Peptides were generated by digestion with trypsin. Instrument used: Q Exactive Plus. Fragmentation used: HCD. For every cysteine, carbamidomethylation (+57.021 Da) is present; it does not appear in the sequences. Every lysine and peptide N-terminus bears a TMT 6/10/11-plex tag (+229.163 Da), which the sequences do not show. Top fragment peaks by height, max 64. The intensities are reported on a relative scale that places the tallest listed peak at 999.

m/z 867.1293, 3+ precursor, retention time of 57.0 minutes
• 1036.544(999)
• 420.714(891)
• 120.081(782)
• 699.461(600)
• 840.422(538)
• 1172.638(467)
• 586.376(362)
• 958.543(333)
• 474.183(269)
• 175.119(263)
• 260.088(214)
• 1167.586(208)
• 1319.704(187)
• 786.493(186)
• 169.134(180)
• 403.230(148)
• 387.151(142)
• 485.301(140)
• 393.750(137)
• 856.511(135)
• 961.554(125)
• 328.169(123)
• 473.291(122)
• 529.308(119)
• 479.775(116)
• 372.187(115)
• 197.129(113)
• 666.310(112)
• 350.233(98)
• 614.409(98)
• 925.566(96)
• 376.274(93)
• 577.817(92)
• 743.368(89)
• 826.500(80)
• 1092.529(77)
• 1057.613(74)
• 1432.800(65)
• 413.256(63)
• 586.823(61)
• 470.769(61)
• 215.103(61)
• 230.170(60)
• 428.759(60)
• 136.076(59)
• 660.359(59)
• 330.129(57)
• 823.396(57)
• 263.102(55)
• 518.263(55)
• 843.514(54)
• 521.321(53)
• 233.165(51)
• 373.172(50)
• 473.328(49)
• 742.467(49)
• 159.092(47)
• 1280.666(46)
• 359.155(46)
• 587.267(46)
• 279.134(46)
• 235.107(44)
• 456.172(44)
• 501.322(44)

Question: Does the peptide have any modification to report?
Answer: No, none to report.

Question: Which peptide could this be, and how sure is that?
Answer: TAALLSGDVDFIMPVPPQDLDR
Probability: 99%

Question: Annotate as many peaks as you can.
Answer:
Imm-F: 120.081
PV-CO internal: 169.134
y1: 175.119
PV internal: 197.129
DV internal: 215.103
intact tag: 230.170
DF-CO internal: 235.107
SGD internal: 260.088
DF internal: 263.102
MPV internal: 328.169
DVD internal: 330.129
SGDV internal: 359.155
y6(2+): 372.187
LSGD internal: 373.172
GDVD internal: 387.151
y3: 403.230
y7(2+): 420.714
b3: 473.291
y4: 518.263
b4: 586.376
PPQDLD internal: 666.310
b5: 699.461
y6: 743.368
b6: 786.493
y7-NH3: 823.396
y7: 840.422
b7: 843.514
b8: 958.543
y9: 1036.544
b9: 1057.613
y10: 1167.586
b10: 1172.638
y11: 1280.666
b11: 1319.704
b12: 1432.800